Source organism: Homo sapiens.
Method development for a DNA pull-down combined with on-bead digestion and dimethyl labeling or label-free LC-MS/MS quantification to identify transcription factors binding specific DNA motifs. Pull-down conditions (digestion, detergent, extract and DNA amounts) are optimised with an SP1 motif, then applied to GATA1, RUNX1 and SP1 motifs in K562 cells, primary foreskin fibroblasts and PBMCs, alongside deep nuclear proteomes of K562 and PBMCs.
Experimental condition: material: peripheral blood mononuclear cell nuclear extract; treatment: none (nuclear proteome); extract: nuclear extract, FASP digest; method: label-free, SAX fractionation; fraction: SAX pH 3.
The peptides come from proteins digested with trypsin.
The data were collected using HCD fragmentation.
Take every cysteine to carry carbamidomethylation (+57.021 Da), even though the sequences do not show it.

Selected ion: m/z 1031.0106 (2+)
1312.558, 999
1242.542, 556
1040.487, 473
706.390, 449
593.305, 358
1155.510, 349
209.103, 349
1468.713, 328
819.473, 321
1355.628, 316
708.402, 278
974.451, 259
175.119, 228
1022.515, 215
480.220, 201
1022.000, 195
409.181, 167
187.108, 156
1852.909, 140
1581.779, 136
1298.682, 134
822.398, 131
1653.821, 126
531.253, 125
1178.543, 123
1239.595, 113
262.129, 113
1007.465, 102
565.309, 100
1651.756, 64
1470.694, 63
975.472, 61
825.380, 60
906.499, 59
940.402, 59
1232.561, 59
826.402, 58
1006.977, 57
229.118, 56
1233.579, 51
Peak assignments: 175.119 [y1] | 708.402 [y6] | 1040.487 [y9] | 1155.510 [y10] | 1242.542 [y11] | 1355.628 [y12] | 1468.713 [y13] | 1581.779 [y14] | 1852.909 [y17] | 209.103 [b2] | 409.181 [b4] | 480.220 [b5] | 593.305 [b6] | 706.390 [b7] | 819.473 [b8] | 906.499 [b9] | 262.129 [b3-H2O] | 565.309 [a6] | 1022.000 [prec-H2O(2+)]
Candidate: HAAEALLLSN(deam)GCDGSYLLR
Est. probability: 0.99
PTMs: deamidation on N10; Elemental formula: C88H141N25O30S; Precursor error: +3.4 ppm; Intensity explained: 63%; Cleavages seen: 10 of 18; Source protein: Dual adapter for phosphotyrosine and 3-phosphotyrosine and 3-phosphoinositide (DAPP1, Q9UN19); Species: Homo sapiens; Measured neutral mass: 2060.007 Da; Order not fixed by the main ion series: H1-A2, A3-E4, G11-D13, G14-L18